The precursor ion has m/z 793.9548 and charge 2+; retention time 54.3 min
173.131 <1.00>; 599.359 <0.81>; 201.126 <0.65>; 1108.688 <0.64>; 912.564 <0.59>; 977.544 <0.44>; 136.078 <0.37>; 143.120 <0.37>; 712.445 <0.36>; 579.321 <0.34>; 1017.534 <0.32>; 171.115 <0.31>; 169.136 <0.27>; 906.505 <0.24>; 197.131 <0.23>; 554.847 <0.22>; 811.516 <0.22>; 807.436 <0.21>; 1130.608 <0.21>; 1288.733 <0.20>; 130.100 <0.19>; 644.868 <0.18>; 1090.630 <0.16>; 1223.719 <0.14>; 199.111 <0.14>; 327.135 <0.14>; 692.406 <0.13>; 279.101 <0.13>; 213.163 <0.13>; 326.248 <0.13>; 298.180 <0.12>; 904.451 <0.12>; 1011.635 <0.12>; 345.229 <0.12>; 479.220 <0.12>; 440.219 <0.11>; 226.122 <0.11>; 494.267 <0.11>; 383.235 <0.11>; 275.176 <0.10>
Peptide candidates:
- SIYDPVTVLPQVGAK, 99%
Modified residues: none; Chemical formula: C73H119N17O22; Calculated monoisotopic mass: 1585.8716 Da; Precursor error: +14.8 ppm; Cleavages seen: 9 of 14; Precursor neutral mass: 1585.895 Da; Residues the ladder does not order: S1-I2, P10-V12, G13-K15
Explained peaks: 136.078 = imm. Y | 169.136 = internal-PV-CO | 173.131 = a2 | 197.131 = internal-PV | 201.126 = b2 | 213.163 = internal-VL | 226.122 = internal-PQ | 275.176 = y3 | 279.101 = internal-YD | 298.180 = internal-PVT | 479.220 = b4 | 554.847 = y11²⁺ | 599.359 = y6 | 712.445 = y7 | 811.516 = y8 | 912.564 = y9 | 1011.635 = y10 | 1108.688 = y11 | 1223.719 = y12
Likely interfering peptide: GIEPTIAVDLPAYTK (2+, m/z 794.45): 171.115 = b2 | 579.321 = y5 | 692.406 = y6 | 807.436 = y7 | 906.505 = y8 | 977.544 = y9 | 1090.630 = y10 | 1288.733 = y12

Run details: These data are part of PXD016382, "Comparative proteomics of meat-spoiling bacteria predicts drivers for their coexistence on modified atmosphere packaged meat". Sample conditions: material: bacterial cells; medium: meat simulation medium; time: exponential growth phase. Digestion: trypsin. Tandem mass spectra were obtained on Q Exactive HF-X by means of HCD fragmentation.